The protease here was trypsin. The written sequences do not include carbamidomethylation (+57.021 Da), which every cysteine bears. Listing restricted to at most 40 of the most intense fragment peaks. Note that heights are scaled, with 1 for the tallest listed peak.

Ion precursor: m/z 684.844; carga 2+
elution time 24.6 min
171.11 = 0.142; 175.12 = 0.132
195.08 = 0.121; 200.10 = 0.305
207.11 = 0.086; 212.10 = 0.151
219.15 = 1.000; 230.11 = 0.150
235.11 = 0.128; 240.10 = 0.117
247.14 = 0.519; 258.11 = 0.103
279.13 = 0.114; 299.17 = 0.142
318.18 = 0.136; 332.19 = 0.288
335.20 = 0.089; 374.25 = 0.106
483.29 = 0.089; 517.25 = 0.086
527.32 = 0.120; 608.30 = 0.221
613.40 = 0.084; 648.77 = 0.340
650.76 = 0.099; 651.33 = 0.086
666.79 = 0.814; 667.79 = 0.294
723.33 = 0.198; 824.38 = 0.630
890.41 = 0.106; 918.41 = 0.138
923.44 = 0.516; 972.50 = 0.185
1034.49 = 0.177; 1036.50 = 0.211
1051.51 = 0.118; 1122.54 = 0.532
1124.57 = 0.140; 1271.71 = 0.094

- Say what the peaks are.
  - 171.11: internal-VA
- 200.10: internal-AQ
- 219.15: a2
- 247.14: b2
- 299.17: internal-VAQ
- 318.18: b3
- 332.19: y3
- 517.25: y9-H2O^2
- 608.30: y5
- 723.33: y6
- 824.38: y7
- 923.44: y8
- 1034.49: y9-NH3
- 1051.51: y9
- 1122.54: y10

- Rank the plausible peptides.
  FVAQVTDFEGQK, very high, 99%

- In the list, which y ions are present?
  y3, y5, y6, y7, y8, y9 and y10.

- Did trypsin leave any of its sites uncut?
  None present.

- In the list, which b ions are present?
  b2 and b3.